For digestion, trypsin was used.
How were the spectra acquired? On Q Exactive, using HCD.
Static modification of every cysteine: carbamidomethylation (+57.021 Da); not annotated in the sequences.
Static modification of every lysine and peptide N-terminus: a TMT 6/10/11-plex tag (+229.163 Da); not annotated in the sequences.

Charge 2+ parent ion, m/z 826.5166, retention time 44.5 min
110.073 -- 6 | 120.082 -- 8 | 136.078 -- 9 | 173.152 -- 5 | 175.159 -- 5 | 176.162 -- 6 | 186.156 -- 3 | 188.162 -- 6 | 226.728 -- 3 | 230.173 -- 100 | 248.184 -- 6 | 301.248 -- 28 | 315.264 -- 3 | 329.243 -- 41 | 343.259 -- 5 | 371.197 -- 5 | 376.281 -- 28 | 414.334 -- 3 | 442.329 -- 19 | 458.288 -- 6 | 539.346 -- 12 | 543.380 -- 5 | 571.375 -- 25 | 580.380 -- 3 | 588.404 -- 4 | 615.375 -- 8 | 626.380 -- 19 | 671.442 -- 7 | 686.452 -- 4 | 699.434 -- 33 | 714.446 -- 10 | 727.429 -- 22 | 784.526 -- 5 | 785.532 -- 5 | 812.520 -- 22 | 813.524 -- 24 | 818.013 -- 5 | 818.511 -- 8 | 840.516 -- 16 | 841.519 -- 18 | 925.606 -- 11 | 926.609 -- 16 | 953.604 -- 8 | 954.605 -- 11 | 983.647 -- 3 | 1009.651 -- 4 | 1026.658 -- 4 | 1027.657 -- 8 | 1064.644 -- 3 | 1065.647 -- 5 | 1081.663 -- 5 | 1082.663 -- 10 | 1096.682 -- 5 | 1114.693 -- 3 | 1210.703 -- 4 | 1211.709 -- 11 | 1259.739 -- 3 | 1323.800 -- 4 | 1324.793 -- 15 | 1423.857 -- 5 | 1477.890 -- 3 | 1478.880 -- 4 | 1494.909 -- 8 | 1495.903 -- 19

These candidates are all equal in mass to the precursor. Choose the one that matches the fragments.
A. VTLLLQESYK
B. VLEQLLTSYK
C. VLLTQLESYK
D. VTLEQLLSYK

It's B: VLEQLLTSYK. Matching the b and y ions to the spectrum gives 7 for A, 16 for B, 9 for C and 7 for D.

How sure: 99%
Interpreted peaks:
376.281	y1
539.346	y2
626.380	y3
727.429	y4
840.516	y5
953.604	y6
1081.663	y7
1210.703	y8
1323.800	y9
329.243	b1
442.329	b2
571.375	b3
699.434	b4
812.520	b5
925.606	b6
1026.658	b7
1064.644	y7-NH3
301.248	a1
414.334	a2
543.380	a3
671.442	a4
784.526	a5
371.197	int(LEQ)
136.078	Imm-Y
230.173	intact tag